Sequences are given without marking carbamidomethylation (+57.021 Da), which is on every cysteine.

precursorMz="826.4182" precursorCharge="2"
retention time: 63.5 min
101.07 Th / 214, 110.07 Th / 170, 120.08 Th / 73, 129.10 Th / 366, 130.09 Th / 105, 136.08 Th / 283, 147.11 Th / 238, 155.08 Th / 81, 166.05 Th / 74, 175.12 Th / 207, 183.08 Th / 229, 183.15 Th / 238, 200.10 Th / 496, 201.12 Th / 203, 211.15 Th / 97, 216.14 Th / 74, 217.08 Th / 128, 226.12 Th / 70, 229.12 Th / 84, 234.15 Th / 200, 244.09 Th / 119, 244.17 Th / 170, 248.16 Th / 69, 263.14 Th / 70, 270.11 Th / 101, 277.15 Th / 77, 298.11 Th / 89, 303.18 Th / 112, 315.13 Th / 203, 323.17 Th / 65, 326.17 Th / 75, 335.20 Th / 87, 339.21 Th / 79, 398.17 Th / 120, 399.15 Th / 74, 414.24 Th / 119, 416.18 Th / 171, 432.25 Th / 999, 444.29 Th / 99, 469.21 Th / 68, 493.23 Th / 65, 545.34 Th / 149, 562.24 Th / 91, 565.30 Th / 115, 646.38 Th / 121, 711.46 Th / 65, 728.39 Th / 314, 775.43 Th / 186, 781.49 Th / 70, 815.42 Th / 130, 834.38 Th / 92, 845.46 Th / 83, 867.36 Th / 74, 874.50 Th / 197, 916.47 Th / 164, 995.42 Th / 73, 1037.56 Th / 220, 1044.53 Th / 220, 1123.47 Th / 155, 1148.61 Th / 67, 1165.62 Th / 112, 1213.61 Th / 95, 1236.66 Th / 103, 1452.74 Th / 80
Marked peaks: 147.11 (y(1) +K), 234.15 (y(2) +S), 335.20 (y(3) +T), 432.25 (y(4) +P), 545.34 (y(5) +L), 646.38 (y(6) +T), 775.43 (y(7) +E), 874.50 (y(8) +V), 1037.56 (y(9) +Y), 1165.62 (y(10) +Q), 1236.66 (y(11) +A), 1452.74 (y(13) +DT), 200.10 (b(2) +AQ), 315.13 (b(3) +D), 416.18 (b(4) +T), 129.10 (y(1)-H2O), 130.09 (y(1)-NH3), 216.14 (y(2)-H2O), 414.24 (y(4)-H2O), 183.08 (b(2)-NH3), 298.11 (b(3)-NH3), 398.17 (b(4)-H2O), 399.15 (b(4)-NH3), 469.21 (b(5)-H2O), 183.15 (internal LP-CO), 201.12 (internal VE-CO), 211.15 (internal LP), 217.08 (internal DT), 229.12 (internal VE), 244.09 (internal QD), 263.14 (internal YV), 101.07 (immonium Q), 136.08 (immonium Y)
Possible identities: {"AQDTAQYVETLPTSK": "almost certain"}
Chemical formula: C71H114N18O27 | Calculated mass: 1650.8101 Da | Matched intensity: 65% | Backbone bonds with an ion: 13 of 14 | From protein: HotDog ACOT-type domain-containing protein (CAALFM_C404160WA, Q5A5V8) | Taxon: Candida albicans | Observed mass: 1650.822 Da | Residues whose order the peaks leave open: A1-Q2

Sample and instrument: The sample under study is from Candida albicans. Proteolysis was carried out with trypsin. Instrument and fragmentation method: LTQ Orbitrap Elite, HCD.